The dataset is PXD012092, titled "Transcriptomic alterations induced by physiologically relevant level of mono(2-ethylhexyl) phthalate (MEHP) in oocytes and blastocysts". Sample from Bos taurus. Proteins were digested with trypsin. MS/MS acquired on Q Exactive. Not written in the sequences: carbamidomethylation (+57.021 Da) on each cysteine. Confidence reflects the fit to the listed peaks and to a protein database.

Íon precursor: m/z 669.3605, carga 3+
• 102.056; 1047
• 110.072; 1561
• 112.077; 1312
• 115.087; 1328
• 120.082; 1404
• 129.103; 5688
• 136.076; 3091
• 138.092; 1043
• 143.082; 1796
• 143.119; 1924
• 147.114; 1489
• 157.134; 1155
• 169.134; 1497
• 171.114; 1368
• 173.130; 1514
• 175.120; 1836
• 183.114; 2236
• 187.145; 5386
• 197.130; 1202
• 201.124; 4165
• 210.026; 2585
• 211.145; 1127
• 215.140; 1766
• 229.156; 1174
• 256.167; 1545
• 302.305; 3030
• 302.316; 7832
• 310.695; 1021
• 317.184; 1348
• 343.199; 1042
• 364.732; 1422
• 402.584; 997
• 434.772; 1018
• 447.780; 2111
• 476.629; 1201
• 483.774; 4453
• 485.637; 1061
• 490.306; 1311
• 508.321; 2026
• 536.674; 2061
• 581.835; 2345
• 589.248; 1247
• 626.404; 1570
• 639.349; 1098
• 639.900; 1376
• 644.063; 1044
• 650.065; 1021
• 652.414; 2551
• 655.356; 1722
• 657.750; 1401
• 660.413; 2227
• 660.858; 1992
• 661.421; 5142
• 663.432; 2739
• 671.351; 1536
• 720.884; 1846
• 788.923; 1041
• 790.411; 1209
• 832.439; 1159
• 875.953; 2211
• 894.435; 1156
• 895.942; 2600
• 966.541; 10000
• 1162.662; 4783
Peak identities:
m/z 102.06: immonium E
m/z 110.07: immonium H
m/z 115.09: a2
m/z 143.08: b2
m/z 175.12: y1
m/z 256.17: b3
m/z 343.20: b4
m/z 483.77: y8 2+
m/z 581.84: y10 2+
m/z 639.35: y11 2+
m/z 655.36: y5
m/z 788.92: y14 2+
m/z 832.44: y15 2+
m/z 875.95: y16 2+
m/z 966.54: y8
m/z 1162.66: y10
Ranking:
  AAISSGIEDPVPTLHLTER (0.99)
Formula: C87H144N24O30
Precursor mass error: +5.8 ppm
Bond coverage: 9 of 18
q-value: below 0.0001
From protein: CCR4-NOT transcription complex subunit 3 (CNOT3, E1BCS1)
Organism: Bos taurus
Residues whose order the peaks leave open: G6-E8, P10-V11, P12-L14, H15-E18